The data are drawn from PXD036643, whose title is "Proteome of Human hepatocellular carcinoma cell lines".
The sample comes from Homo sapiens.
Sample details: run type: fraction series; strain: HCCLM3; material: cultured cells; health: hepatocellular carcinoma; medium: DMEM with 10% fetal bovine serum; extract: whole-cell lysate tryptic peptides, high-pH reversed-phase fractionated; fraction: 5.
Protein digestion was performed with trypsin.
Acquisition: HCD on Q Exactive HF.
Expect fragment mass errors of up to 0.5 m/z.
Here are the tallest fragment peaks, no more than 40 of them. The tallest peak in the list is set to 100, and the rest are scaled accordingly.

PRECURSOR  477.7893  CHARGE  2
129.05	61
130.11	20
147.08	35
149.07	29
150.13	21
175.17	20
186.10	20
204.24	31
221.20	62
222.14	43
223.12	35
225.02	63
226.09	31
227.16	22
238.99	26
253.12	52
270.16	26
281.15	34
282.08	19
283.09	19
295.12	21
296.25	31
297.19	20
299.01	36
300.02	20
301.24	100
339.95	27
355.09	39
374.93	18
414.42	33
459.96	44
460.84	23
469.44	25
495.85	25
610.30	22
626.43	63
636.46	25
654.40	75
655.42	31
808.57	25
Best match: KNGAIVAPGK
Confidence in the match: weak
Peaks accounted for:
129.05	61 y1-H2O+
130.11	20 unassigned
147.08	35 y1+
149.07	29 unassigned
150.13	21 unassigned
175.17	20 unassigned
186.10	20 y2-H2O+
204.24	31 y2+
221.20	62 unassigned
222.14	43 unassigned
223.12	35 unassigned
225.02	63 unassigned
226.09	31 unassigned
227.16	22 unassigned
238.99	26 unassigned
253.12	52 unassigned
270.16	26 unassigned
281.15	34 unassigned
282.08	19 unassigned
283.09	19 unassigned
295.12	21 unassigned
296.25	31 unassigned
297.19	20 unassigned
299.01	36 unassigned
300.02	20 unassigned
301.24	100 y3+
339.95	27 unassigned
355.09	39 unassigned
374.93	18 unassigned
414.42	33 unassigned
459.96	44 unassigned
460.84	23 unassigned
469.44	25 unassigned
495.85	25 unassigned
610.30	22 unassigned
626.43	63 unassigned
636.46	25 b7-H2O+
654.40	75 b7+
655.42	31 y7+
808.57	25 b9+